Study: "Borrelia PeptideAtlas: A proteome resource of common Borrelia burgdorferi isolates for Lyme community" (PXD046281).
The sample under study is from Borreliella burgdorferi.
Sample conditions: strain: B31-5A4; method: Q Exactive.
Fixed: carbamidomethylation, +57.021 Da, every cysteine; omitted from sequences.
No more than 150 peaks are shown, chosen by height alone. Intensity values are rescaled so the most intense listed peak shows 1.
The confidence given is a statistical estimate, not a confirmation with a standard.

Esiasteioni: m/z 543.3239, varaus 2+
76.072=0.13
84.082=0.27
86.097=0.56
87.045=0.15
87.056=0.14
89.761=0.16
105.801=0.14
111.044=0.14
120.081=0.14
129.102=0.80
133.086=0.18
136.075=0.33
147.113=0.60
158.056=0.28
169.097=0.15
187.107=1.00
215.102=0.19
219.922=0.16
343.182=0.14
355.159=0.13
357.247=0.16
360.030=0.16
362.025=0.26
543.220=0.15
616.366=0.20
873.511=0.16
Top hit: unassigned